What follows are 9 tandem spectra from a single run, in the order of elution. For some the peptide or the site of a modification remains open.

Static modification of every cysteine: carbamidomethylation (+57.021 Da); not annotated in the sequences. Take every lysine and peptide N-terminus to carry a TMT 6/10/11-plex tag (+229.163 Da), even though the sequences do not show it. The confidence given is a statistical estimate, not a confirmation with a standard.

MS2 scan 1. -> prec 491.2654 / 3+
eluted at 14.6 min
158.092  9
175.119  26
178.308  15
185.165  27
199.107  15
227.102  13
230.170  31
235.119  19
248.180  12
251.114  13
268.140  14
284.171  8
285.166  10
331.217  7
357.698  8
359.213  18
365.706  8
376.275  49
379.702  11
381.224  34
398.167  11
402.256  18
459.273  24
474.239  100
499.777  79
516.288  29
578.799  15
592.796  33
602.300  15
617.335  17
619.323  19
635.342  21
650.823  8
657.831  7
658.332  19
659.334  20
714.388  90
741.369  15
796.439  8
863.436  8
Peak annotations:
158.092,y1-NH3
175.119,y1
199.107,PT internal
230.170,tag ion
285.166,QR internal
331.217,a1
357.698,y8(2+)
359.213,b1
379.702,b4(2+)
474.239,b2
499.777,y10(2+)
516.288,y6
592.796,b10(2+)
602.300,b3
617.335,y7
714.388,y8
741.369,b4-NH3
Best candidate: EDQRPTGGGGLR
How sure: 99%
Calculated mass: 1470.7742 Da; Precursor mass error: +0.1 ppm; Intensity explained: 57%; Source protein: Phosphoglucomutase-like protein 5 (Pgm5, Q8BZF8); Residues: 17-28; Taxon: Mus musculus; Termini: one end was not made by the enzyme; Order not fixed by the main ion series: none

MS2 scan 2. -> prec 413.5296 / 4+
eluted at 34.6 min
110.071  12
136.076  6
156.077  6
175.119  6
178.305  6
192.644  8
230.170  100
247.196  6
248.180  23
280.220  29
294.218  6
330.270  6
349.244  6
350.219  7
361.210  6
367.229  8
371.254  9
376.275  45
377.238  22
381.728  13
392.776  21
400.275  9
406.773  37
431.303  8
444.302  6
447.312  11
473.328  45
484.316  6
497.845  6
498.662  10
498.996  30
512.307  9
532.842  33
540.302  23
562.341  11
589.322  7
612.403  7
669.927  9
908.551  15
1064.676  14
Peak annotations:
230.170,tag ion
294.218,b1(2+)
371.254,b3(2+)
376.275,y1
406.773,b4(2+)
473.328,y2
484.316,y7(2+)
532.842,y8(2+)
612.403,y3-NH3
1064.676,y8
Best candidate: KPGAPLRPK
How sure: 99%
Calculated mass: 1650.0913 Da; Precursor mass error: -1.2 ppm; Intensity explained: 47%; Source protein: Filamin-A (Flna, Q8BTM8); Residues: 270-278; Taxon: Mus musculus; Termini: one end was not made by the enzyme; Order not fixed by the main ion series: P5-R7

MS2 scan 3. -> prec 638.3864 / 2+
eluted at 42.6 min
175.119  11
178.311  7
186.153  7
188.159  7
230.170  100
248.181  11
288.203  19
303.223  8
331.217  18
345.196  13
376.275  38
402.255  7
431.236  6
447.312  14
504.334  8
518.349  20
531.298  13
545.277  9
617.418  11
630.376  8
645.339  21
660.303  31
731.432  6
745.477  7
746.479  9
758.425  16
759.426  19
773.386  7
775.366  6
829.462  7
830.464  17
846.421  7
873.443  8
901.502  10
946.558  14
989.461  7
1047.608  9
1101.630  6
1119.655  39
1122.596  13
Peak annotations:
230.170,tag ion
303.223,a1
331.217,b1
376.275,y1
402.255,b2
447.312,y2
518.349,y3
531.298,b3
645.339,b4
745.477,y5
758.425,b5
829.462,b6
Best candidate: TAENLAAK
How sure: 99%
Calculated mass: 1274.7600 Da; Precursor mass error: -1.4 ppm; Intensity explained: 45%; Source protein: 3-ketoacyl-CoA thiolase, mitochondrial (Acaa2, Q8BWT1); Residues: 164-171; Taxon: Mus musculus; Termini: one end was not made by the enzyme; Order not fixed by the main ion series: none

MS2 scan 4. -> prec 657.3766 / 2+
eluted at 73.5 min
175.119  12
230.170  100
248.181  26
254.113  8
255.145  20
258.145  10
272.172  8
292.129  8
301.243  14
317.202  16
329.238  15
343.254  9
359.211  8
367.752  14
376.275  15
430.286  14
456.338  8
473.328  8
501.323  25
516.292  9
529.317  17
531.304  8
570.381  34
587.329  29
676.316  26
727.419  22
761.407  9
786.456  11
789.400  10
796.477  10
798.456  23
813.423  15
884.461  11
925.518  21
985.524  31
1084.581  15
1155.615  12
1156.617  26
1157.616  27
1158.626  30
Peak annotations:
175.119,y1
230.170,tag ion
255.145,y2-NH3
272.172,y2
317.202,b1
430.286,b2
473.328,a3
501.323,b3
516.292,y4
587.329,y5
727.419,b5
798.456,b6
813.423,y7
884.461,y8
Best candidate: SLAPEAPFPR
How sure: 99%
Calculated mass: 1312.7342 Da; Precursor mass error: +3.4 ppm; Intensity explained: 42%; Source protein: Hormone-sensitive lipase (Lipe, P54310); Residues: 382-391; Taxon: Mus musculus; Termini: one end was not made by the enzyme; Order not fixed by the main ion series: P4-E5, P7-F8

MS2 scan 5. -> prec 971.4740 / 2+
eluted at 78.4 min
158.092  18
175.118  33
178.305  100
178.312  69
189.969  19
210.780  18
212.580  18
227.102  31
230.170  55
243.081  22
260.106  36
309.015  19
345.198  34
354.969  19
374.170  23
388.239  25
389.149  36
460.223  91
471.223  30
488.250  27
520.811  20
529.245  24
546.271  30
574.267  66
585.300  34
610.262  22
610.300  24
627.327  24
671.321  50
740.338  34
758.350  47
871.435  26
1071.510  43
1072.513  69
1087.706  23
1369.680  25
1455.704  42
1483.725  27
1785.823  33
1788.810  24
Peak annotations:
230.170,tag ion
345.198,b1
374.170,PFE internal
460.223,b2
471.223,PPFE internal
546.271,a3
574.267,b3
627.327,PPFER internal
671.321,b4
740.338,b5-H2O
758.350,b5
871.435,b6
1071.510,y9
Best candidate: DDNPSLPPFERPEAE
How sure: 75%
Other contenders: anything else, probability 25%

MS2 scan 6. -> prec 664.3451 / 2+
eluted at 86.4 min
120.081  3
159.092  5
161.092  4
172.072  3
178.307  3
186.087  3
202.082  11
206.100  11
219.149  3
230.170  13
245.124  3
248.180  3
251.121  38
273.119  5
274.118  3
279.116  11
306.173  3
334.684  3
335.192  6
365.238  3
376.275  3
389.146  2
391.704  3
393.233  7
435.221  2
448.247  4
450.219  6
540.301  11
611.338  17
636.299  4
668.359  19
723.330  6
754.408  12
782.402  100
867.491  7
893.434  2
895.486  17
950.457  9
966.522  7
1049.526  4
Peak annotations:
120.081,immonium F
161.092,y2
172.072,GN internal
186.087,GGA internal
202.082,SGG internal
230.170,tag ion
273.119,ASGG internal
365.238,a1
393.233,b1
540.301,b2
611.338,b3
668.359,b4
754.408,a5
782.402,b5
867.491,a6
895.486,b6
966.522,b7
Best candidate: YFAGNLASGGAA
How sure: 99%
Calculated mass: 1326.6771 Da; Precursor mass error: -1.1 ppm; Intensity explained: 64%; Termini: one end was not made by the enzyme; Order not fixed by the main ion series: S8-G10

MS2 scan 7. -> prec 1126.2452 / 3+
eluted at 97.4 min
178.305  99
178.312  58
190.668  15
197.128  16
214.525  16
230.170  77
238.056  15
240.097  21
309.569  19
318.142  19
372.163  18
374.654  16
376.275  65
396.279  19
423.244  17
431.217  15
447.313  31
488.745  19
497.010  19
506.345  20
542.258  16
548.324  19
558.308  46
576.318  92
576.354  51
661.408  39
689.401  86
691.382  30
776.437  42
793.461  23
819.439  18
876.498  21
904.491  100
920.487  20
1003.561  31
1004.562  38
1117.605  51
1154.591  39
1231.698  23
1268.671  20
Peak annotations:
230.170,tag ion
376.275,y1
447.313,y2
548.324,a4
558.308,b4-H2O
576.318,b4
576.354,y3
661.408,a5
689.401,b5
691.382,y4
776.437,b6
819.439,y5
876.498,a7
904.491,b7
920.487,y6
1003.561,b8
1004.562,b8+i
1117.605,b9
1154.591,y8
Best candidate: GTTSISQVNLTYGGNEQQLSFTQDEAK selected as M+2
How sure: 98%
Calculated mass: 3373.7043 Da; Intensity explained: 64%; Source protein: Sucrase-isomaltase, intestinal (Sis, F8VQM5); Residues: 1769-1795; Taxon: Mus musculus; Order not fixed by the main ion series: G1-S4, L10-L19, S20-F21

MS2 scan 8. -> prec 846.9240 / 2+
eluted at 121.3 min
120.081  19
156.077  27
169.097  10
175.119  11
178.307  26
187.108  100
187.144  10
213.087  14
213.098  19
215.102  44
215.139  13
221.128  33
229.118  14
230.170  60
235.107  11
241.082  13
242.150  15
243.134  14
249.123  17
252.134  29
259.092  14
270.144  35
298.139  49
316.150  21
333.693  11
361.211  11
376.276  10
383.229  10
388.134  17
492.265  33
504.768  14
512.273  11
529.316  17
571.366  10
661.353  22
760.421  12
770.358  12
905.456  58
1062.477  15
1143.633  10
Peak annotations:
120.081,immonium F
156.077,y1
213.098,y2
230.170,tag ion
492.265,b2
905.456,b6
Best candidate: FDLGQDVIDFTGH
How sure: 55%
Other contenders: anything else, probability 45%

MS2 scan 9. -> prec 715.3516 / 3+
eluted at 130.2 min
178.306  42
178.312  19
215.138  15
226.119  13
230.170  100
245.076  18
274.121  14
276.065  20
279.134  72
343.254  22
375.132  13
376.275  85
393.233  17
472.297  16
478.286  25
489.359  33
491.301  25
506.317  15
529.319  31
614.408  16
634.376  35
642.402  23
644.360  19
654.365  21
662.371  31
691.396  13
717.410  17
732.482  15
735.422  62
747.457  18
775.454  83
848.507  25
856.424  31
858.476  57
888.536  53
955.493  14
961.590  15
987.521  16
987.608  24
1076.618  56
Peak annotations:
230.170,tag ion
279.134,y2
375.132,CDV internal
478.286,b2
634.376,a4
644.360,b4-H2O
662.371,b4
747.457,a5
775.454,b5
888.536,b6
987.608,b7
Best candidate: TFPSLLVACDVCLCPY
How sure: 90%
Calculated mass: 2143.0355 Da; Precursor mass error: -1.2 ppm; Intensity explained: 38%; Source protein: Delta-aminolevulinic acid dehydratase (Alad, P10518); Residues: 111-126; Taxon: Mus musculus; Termini: one end was not made by the enzyme; Order not fixed by the main ion series: T1-F2, P3-S4, A8-C14, P15-Y16

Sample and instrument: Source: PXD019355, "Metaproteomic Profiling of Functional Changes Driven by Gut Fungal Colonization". The sample analysed here came from Mus musculus. Conditions of this sample: material: jejunal tissue. The proteins were cleaved with trypsin. Instrument: Orbitrap Fusion Lumos, HCD.